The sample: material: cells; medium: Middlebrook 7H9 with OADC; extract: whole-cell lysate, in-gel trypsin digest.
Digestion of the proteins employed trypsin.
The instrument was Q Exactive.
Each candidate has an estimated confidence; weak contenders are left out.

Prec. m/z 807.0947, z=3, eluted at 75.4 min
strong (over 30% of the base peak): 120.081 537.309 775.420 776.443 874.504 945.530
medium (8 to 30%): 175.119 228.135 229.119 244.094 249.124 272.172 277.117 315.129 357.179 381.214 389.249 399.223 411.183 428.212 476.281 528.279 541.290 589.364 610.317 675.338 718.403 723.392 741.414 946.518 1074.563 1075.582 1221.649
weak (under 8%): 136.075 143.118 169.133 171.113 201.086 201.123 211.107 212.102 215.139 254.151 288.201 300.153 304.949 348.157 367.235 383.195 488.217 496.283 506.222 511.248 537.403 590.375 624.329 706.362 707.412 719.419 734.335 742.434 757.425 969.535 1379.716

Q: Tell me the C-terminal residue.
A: Arginine, symbol R.

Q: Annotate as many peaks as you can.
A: immonium F (120.081), AV-CO internal (143.118), AV internal (171.113), y1 (175.119), EA internal (201.086), TV internal (201.123), b2-NH3 (211.107), LT internal (215.139), b2 (228.135), VE internal (229.119), NE internal (244.094), TF internal (249.124), FE internal (277.117), y2 (288.201), VEA internal (300.153), NEA internal (315.129), FEA internal (348.157), b3 (357.179), y3 (389.249), VVEA internal (399.223), b4-NH3 (411.183), b4 (428.212), y4 (476.281), b5 (541.290), y5 (589.364), b6-H2O (624.329), y6 (718.403), b7-H2O (723.392), b7 (741.414), y7-H2O (757.425), y7 (775.420), y8 (874.504), y9 (945.530), b9 (969.535), y10 (1074.563), y11 (1221.649), y13 (1379.716)

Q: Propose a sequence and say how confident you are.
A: LNEALTVVEAGTFEAVGEISTLR
Estimated probability: 0.99

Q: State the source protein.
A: Proteasome-associated ATPase (mpa, P9WQN5), residues 143 to 165.

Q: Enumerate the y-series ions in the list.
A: y1, y2, y3, y4, y5, y6, y7, y8, y9, y10, y11 and y13.

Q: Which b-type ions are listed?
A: b2, b3, b4, b5, b7 and b9.

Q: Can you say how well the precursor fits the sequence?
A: The theoretical m/z is 807.0953, which gives an error of -0.8 ppm.